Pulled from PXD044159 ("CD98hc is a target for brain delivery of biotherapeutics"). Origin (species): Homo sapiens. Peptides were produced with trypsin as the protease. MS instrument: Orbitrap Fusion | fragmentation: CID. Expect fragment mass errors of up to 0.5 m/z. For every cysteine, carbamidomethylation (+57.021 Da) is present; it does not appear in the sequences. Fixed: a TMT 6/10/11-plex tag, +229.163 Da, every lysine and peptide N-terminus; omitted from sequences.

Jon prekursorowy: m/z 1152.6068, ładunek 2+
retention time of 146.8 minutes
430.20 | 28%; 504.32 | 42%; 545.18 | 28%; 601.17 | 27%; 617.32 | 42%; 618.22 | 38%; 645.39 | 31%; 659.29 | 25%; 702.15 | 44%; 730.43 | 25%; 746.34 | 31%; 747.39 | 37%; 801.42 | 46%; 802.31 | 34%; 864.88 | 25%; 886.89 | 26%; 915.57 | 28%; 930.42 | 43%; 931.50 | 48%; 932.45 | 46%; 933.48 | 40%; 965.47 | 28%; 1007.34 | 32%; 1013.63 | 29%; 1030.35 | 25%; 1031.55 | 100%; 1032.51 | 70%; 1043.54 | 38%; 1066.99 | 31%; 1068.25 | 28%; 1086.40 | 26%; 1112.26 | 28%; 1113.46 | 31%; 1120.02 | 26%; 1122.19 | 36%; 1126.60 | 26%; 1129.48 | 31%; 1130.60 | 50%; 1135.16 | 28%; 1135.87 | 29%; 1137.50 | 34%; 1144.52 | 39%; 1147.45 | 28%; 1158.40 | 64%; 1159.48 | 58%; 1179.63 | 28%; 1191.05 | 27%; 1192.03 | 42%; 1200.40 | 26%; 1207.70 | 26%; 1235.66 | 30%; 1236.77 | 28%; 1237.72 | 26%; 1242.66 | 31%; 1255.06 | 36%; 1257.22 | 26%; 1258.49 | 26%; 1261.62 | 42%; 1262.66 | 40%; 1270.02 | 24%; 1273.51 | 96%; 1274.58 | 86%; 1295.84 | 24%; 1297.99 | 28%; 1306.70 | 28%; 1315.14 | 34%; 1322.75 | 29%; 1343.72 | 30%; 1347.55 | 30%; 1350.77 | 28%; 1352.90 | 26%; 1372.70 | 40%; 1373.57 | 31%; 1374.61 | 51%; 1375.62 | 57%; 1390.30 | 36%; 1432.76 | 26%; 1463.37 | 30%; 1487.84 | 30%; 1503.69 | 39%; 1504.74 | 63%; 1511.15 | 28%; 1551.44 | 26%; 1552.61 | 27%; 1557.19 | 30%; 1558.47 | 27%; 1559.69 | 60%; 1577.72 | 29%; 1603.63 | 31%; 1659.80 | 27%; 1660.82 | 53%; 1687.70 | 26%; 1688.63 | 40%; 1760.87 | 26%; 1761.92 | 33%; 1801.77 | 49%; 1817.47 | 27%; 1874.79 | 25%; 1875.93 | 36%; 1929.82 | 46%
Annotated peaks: 504.32 y(2) +QK; 617.32 y(3) +L; 746.34 y(4) +E; 1031.55 y(6) +VW; 1261.62 y(8) +DD; 1374.61 y(9) +L; 1503.69 y(10) +E; 1659.80 y(12) +GV; 1760.87 y(13) +T; 1874.79 y(14) +N; 430.20 b(2) +AE; 645.39 b(4) +NT; 702.15 b(5) +G; 801.42 b(6) +V; 930.42 b(7) +E; 1043.54 b(8) +L; 1158.40 b(9) +D; 1273.51 b(10) +D; 1372.70 b(11) +V; 1687.70 b(13) +WE; 1013.63 y(6)-H2O; 1032.51 y(6) isotope; 1159.48 b(9) isotope; 1262.66 y(8) isotope; 1274.58 b(10) isotope; 1373.57 b(11) isotope; 1761.92 y(13) isotope
Candidates, best first:
- AENTGVELDDVWELQK [high]
Modifications: only the fixed ones
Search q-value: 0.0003
Organism: Homo sapiens
Observed mass: 2303.199 Da
Order taken from the database: A1-E2, Q15-K16